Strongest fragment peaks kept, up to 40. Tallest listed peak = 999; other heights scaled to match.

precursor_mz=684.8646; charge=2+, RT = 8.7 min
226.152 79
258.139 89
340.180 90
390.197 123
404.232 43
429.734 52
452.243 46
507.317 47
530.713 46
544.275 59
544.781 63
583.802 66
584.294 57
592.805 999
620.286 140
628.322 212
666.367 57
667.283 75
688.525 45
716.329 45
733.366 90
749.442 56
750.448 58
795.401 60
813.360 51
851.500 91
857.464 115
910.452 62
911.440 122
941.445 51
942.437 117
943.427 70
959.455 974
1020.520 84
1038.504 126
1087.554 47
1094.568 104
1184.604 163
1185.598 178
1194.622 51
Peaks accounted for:
226.152: internal PK
258.139: y2-NH3
340.180: internal PEL
390.197: y3
452.243: internal PKPE
507.317: b5
544.275: y9++
544.781: y9++ iso1
583.802: y10-H2O++
584.294: y10-NH3++
592.805: y10++
620.286: y5
628.322: y11++
716.329: y6-NH3
733.366: y6
749.442: b7
941.445: y8-H2O
942.437: y8-NH3
959.455: y8
1087.554: y9
1094.568: b10
1184.604: y10
1185.598: y10 iso1
Peptide call: LAPKPELTEDQK (confidence 99%)
Chemical formula: C60H101N15O21
Calculated monoisotopic mass: 1367.7296 Da
Error: -10.9 ppm
Matched intensity: 76%
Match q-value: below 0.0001
Precursor neutral mass: 1367.715 Da

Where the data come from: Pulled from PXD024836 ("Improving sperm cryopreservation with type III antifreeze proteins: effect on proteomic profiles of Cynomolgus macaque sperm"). Sample details: organism: Macaca fascicularis; material: sperm. The protease here was trypsin. MS instrument: timsTOF Pro.